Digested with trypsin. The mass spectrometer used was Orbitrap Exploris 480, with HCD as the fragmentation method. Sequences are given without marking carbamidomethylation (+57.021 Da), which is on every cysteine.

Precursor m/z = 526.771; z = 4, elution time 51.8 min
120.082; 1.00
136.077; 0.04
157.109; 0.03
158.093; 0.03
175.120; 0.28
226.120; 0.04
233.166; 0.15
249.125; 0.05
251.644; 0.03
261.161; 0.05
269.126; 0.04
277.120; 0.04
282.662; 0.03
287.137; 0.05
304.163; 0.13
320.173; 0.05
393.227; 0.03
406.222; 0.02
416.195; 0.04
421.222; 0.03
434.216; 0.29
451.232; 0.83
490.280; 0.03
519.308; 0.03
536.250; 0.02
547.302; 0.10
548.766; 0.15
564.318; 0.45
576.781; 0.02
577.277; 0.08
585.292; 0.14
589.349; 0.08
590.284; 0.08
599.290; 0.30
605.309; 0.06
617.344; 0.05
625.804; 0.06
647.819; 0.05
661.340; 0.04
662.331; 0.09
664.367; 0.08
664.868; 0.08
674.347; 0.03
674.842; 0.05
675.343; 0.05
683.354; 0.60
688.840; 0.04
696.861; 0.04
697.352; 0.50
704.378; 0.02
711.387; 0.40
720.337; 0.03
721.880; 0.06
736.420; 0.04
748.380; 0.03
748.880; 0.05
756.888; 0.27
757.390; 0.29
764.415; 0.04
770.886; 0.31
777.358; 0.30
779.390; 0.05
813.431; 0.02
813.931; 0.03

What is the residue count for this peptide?
The peptide has 16 residues.

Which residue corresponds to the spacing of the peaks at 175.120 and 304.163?
The peaks are 129.043 apart, matching glutamate (E) with residue mass 129.043.

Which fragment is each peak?
- 175.120: y1 +R
- 304.163: y2 +E
- 451.232: y3 +F
- 226.120: y3²⁺
- 564.318: y4 +I
- 282.662: y4²⁺
- 711.387: y5 +F
- 664.367: y10²⁺
- 721.880: y11²⁺ +D
- 779.390: y12²⁺ +D
- 320.173: b2 +RY
- 434.216: b3 +N
- 547.302: b4 +L
- 662.331: b5 +D
- 777.358: b6 +D
- 548.766: b8²⁺ +YR
- 599.290: b9²⁺ +T
- 647.819: b10²⁺ +P
- 697.352: b11²⁺ +V
- 770.886: b12²⁺ +F
- 157.109: y1-H2O
- 158.093: y1-NH3
- 287.137: y2-NH3
- 590.284: b9-H2O²⁺
- 688.840: b11-NH3²⁺
- 406.222: a3
- 519.308: a4
- 233.166: int. FI-CO
- 249.125: int. FE-CO
- 261.161: int. FI
- 277.120: int. FE
- 421.222: int. YRT
- 536.250: int. DYRT
- 120.082: immonium F
- 136.077: immonium Y
- 664.868: y10²⁺ M+1

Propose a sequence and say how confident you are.
RYNLDDYRTPVFIFER
Estimated probability: 99%

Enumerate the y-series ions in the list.
y1, y2, y3, y4, y5, y10, y11 and y12.

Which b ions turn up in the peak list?
b2, b3, b4, b5, b6, b8, b9, b10, b11 and b12.